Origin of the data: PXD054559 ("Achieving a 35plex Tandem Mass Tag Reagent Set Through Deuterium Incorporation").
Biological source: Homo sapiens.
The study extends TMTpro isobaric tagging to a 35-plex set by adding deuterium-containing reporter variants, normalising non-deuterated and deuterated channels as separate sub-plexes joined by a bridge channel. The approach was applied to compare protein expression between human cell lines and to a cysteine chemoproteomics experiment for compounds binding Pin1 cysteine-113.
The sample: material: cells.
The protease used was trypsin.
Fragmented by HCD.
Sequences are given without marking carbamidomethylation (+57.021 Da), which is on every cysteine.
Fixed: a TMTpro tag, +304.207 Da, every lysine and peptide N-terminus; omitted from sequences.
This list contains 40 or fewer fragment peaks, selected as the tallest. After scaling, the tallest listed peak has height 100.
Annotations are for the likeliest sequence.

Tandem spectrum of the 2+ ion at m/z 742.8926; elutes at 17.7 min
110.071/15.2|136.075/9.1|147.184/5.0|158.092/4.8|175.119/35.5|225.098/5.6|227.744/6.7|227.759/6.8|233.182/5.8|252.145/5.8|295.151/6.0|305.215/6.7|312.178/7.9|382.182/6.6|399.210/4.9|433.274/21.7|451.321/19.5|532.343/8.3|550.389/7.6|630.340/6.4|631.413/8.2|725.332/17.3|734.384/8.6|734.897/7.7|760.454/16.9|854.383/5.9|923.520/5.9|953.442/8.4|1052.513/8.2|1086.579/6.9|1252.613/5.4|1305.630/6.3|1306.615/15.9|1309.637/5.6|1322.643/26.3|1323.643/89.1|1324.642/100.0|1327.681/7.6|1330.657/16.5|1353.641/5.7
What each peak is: y1 = 175.12, y2 = 312.18, y3 = 399.21, y5 = 725.33, y6 = 854.38, y7 = 953.44, y8 = 1052.51, b1 = 433.27, b2 = 532.34, b3 = 631.41, b4 = 760.45, b5 = 923.52, b6 = 1086.58, y1-NH3 = 158.09, y2-NH3 = 295.15, y3-NH3 = 382.18, precursor-NH3²⁺ = 734.38, immonium H = 110.07, immonium Y = 136.08, intact tag = 305.22
Plausible peptides:
- QVVEYYSHR (99%)
Modified residues: only the fixed ones | Elemental formula: C61[13C]7H102N16[15N]2O19 | Backbone bonds with an ion: 8 of 8 | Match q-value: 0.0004 | Protein match: Copine-7 (CPNE7, Q9UBL6) | Location: 605-613 | Organism: Homo sapiens | Measured neutral mass: 1483.771 Da | Order not fixed by the main ion series: none